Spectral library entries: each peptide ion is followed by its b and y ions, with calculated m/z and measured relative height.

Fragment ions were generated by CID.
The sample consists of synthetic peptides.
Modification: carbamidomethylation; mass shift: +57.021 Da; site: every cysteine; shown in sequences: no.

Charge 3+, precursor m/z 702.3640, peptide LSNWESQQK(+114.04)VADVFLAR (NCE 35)
246.16;50[y2]  315.17;30[b3]  359.24;100[y3]  445.76;20[y8^2+]
501.25;80[b4]  506.31;470[y4]  566.83;300[y9^2+]  605.38;230[y5]
608.29;150[b9^2+]  630.29;230[b5]  630.86;160[y10^2+]  657.83;270[b10^2+]
693.34;120[b11^2+]  694.89;10[y11^2+]  717.32;40[b6]  720.40;609[y6]
738.40;470[y12^2+]  750.86;160[b12^2+]  791.44;999[y7]  800.39;90[b13^2+]
802.92;210[y13^2+]  845.38;70[b7]  873.93;70[b14^2+]  890.51;310[y8]
895.96;200[y14^2+]  930.47;70[b15^2+]  952.98;380[y15^2+]  965.99;30[b16^2+]
973.44;90[b8]  996.50;160[y16^2+]  1132.65;10[y9]  1215.58;10[b9]

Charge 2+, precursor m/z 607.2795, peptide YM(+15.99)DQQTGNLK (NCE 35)
260.20;100[y2]  311.11;220[b2]  374.24;60[y3]  426.13;130[b3]
431.26;250[y4]  525.75;180[y9^2+]  532.31;360[y5]  554.19;130[b4]
660.37;140[y6]  682.25;150[b5]  783.30;70[b6]  788.43;140[y7]
840.32;20[b7]  903.45;999[y8]  954.36;70[b8]  1050.49;110[y9]
1067.45;90[b9]

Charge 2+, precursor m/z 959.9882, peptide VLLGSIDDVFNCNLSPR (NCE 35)
272.17;80[y2]  326.24;10[b3]  359.20;400[y3]  383.27;10[b4]
470.30;30[b5]  472.29;70[y4]  583.38;60[b6]  586.33;160[y5]
611.29;20[y10^2+]  698.41;80[b7]  746.36;260[y6]  768.86;20[y13^2+]
797.37;100[y14^2+]  813.44;130[b8]  853.91;529[y15^2+]  860.40;589[y7]
910.45;30[y16^2+]  912.50;220[b9]  1007.47;999[y8]  1059.57;130[b10]
1106.54;200[y9]  1173.61;110[b11]  1221.57;270[y10]  1333.65;80[b12]
1336.59;629[y11]  1447.69;50[b13]  1449.68;160[y12]  1536.71;80[y13]
1560.77;420[b14]  1593.73;110[y14]  1647.80;260[b15]  1706.82;30[y15]

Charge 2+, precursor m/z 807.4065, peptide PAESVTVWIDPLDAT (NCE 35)
298.14;30[b3]  385.17;10[b4]  484.24;30[b5]  516.27;60[y5]
585.29;70[b6]  631.29;380[y6]  684.36;569[b7]  744.38;110[y7]
870.44;80[b8]  930.46;999[y8]  983.52;500[b9]  1029.53;40[y9]
1098.55;100[b10]  1130.57;50[y10]  1308.68;20[b12]  1423.71;30[b13]

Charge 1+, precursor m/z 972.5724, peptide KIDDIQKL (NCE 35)
357.21;70[b3]  388.26;10[y3]  472.24;120[b4]  501.34;80[y4]
585.32;210[b5]  616.37;150[y5]  713.38;330[b6]  731.39;100[y6]
841.48;999[b7]  844.48;80[y7]

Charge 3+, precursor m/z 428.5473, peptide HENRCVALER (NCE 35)
175.12;120[y1]  267.11;130[b2]  269.13;60[b4^2+]  304.16;40[y2]
349.15;60[b5^2+]  398.68;170[b6^2+]  417.25;140[y3]  434.20;110[b7^2+]
452.25;30[y7^2+]  488.28;230[y4]  490.74;120[b8^2+]  509.27;999[y8^2+]
537.25;20[b4]  555.26;290[b9^2+]  573.79;849[y9^2+]  587.35;60[y5]
747.38;50[y6]  867.39;20[b7]

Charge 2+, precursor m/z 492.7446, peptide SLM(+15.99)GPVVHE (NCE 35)
201.12;100[b2]  285.12;60[y2]  319.17;10[y6^2+]  348.16;80[b3]
384.19;70[y3]  392.69;999[y7^2+]  405.18;60[b4]  419.22;50[b8^2+]
449.23;60[y8^2+]  483.26;320[y4]  580.31;150[y5]  601.30;20[b6]
637.33;639[y6]  700.37;40[b7]  784.37;430[y7]